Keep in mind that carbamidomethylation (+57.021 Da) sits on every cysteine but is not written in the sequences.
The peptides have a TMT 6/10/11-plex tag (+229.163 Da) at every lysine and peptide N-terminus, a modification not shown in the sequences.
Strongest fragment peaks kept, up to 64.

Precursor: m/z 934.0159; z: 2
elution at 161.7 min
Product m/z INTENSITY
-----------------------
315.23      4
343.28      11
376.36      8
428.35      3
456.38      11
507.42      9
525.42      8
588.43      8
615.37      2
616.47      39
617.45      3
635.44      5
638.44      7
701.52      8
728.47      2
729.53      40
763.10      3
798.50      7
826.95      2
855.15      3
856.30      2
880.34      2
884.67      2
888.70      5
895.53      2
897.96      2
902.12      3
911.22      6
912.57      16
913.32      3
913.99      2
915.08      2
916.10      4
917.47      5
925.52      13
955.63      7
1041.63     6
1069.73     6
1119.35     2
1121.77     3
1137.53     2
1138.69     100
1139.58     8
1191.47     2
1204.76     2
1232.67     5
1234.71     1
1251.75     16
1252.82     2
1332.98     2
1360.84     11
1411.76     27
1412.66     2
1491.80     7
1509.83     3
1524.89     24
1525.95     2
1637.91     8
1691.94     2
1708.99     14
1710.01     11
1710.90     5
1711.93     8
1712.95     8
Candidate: LLCLPENYQMK
Confidence: near certain
Monoisotopic mass: 1866.0149 Da
Share of listed intensity explained: 73%
Measured neutral mass: 1866.017 Da
Specificity: one end was not made by the enzyme
Order taken from the database: P5-E6
Fragment ions: a1 at 315.23, b1 at 343.28, y1 at 376.36, a2 at 428.35, b2 at 456.38, y2 at 507.42, a3 at 588.43, b3 at 616.47, y3 at 635.44, a4 at 701.52, b4 at 729.53, y10++ at 763.10, y4 at 798.50, y5-NH3 at 895.53, y5 at 912.57, b6 at 955.63, b7 at 1069.73, y7-NH3 at 1121.77, y7 at 1138.69, y7 isotope at 1139.58, b8 at 1232.67, y8-NH3 at 1234.71, y8 at 1251.75, y8 isotope at 1252.82, b9 at 1360.84, y9 at 1411.76, y9 isotope at 1412.66, b10 at 1491.80, y10 at 1524.89, y10 isotope at 1525.95

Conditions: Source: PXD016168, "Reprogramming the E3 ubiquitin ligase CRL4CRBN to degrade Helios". The sample was sourced from Homo sapiens. Sample details: run type: fraction series; strain: Jurkat; material: cells; health: T-cell acute lymphoblastic leukemia cell line; time: 4 hours; tmt channels: vehicle (DMSO) x3, ALV1 1 µM, ALV2 1 µM; fraction: 12. Digestion enzyme: trypsin. The measurements used Orbitrap Fusion Lumos as the mass spectrometer and CID for fragmentation. The fragment scans are low resolution (about ±0.5 m/z).